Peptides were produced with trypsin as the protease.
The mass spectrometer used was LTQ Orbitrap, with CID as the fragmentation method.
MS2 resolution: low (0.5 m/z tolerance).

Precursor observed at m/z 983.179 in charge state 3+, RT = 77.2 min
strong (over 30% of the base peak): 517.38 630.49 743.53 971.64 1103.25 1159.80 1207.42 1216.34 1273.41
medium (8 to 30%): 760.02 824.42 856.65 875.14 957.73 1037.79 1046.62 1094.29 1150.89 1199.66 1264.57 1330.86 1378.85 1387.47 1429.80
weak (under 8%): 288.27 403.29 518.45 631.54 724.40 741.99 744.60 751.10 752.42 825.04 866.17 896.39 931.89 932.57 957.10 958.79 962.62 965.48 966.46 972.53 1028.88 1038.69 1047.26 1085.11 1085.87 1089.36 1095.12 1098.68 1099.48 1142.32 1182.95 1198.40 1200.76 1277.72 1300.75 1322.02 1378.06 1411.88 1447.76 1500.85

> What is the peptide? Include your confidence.
SSIQHAGAPWELGLAETNQTLLLNDLR (0.99)

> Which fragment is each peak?
403.29	y3
517.38	y4
630.49	y5
631.54	y5 isotope
741.99	y13-H2O 2+
743.53	y6
744.60	y6 isotope
752.42	b8
760.02	b15 2+
824.42	b16 2+
856.65	y7
866.17	b17-H2O 2+
875.14	b17 2+
957.10	y17 2+
957.73	y8
958.79	y8 isotope
1037.79	b20-H2O 2+
1046.62	b20 2+
1085.87	y9
1094.29	b21-H2O 2+
1098.68	y19 2+
1103.25	b21 2+
1150.89	b22-H2O 2+
1159.80	b22 2+
1198.40	y22 2+
1199.66	y10
1200.76	y10 isotope
1207.42	b23-H2O 2+
1216.34	b23 2+
1264.57	b24-H2O 2+ or b24-NH3 2+
1273.41	b24 2+
1277.72	b12
1300.75	y11
1330.86	y24 2+ or b25 2+
1387.47	y25 2+ or b26 2+
1411.88	y12-H2O
1429.80	y12 or b14-H2O
1447.76	b14

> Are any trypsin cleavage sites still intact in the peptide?
Count: 0.

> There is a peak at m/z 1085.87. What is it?
m/z 1085.87 is due to y9, that is, the last 9 residues (QTLLLNDLR), charge 1+.